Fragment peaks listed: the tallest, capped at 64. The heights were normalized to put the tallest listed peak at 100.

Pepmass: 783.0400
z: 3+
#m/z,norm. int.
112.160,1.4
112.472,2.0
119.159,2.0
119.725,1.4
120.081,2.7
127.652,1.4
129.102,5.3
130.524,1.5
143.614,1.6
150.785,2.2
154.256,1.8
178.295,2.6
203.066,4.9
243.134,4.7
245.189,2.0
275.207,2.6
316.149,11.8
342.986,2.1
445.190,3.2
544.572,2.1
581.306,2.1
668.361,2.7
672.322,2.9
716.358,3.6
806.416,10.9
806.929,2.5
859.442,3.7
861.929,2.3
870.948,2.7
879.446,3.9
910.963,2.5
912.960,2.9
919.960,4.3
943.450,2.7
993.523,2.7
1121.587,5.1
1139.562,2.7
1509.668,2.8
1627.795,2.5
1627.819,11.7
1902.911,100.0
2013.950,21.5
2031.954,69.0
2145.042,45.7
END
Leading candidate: SDLEM[Oxidation]QYETLQEELM[Dioxidation]ALKK
Match probability: 0.40
Measured neutral mass: 2346.098 Da
Fragment ions: 275.21: y(2), 993.52: y(8), 1121.59: y(9), 668.36: y(11)++, 1627.82: y(13), 1902.91: y(15), 2031.95: y(16), 2145.04: y(17), 203.07: b(2), 316.15: b(3), 445.19: b(4), 129.10: y(1)-H2O, 943.45: y(15)-NH3++, 2013.95: y(16)-H2O, 243.13: LE internal

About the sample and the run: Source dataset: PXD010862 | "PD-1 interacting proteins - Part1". The material is from Mus musculus. Sample conditions: material: CD4+ effector T cells; extract: Strep-Tactin affinity purification of PD-1 complexes. Proteins were cut into peptides with trypsin. The peptides were measured on Orbitrap Fusion Lumos. Fragment peaks have been charge-reduced to 1+ wherever their charge could be determined.